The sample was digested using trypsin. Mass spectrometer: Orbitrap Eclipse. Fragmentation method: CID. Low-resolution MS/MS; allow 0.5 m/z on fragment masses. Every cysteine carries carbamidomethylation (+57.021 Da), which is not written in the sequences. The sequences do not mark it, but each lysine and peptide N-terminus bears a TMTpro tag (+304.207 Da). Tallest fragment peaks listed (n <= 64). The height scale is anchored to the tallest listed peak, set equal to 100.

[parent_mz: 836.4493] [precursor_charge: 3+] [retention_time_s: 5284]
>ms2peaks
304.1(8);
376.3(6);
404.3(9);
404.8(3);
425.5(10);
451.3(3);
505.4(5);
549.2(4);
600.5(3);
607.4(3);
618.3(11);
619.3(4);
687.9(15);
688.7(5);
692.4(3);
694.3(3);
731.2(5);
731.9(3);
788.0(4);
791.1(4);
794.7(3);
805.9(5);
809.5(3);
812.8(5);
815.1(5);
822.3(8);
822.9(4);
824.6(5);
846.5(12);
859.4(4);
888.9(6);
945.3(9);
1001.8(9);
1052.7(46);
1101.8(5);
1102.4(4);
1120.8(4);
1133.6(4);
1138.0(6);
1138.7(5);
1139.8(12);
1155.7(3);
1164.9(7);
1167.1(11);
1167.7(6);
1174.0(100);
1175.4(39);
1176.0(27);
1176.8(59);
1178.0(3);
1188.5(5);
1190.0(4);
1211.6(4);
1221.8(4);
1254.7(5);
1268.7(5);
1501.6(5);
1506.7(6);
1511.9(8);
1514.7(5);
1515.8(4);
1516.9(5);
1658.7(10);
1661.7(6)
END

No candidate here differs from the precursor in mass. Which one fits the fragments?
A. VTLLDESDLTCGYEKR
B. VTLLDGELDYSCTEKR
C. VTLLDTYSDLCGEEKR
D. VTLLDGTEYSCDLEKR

Best fit: D
Matched ions (b and y): 14 for A, 13 for B, 13 for C and 18 for D.

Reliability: firm
Peak assignments:
  376.3 a1
  404.3 b1
  425.5 y4++
  505.4 b2
  600.5 b3-H2O
  607.4 y2
  618.3 b3
  619.3 b3 isotope
  687.9 y8++
  692.4 b10++
  822.3 y11-H2O++
  846.5 b5
  888.9 y12++
  945.3 y13++
  1001.8 y14++
  1052.7 y15++
  1133.6 b8
  1167.1 b15++
  1211.6 y7
  1658.7 b12
  1661.7 y11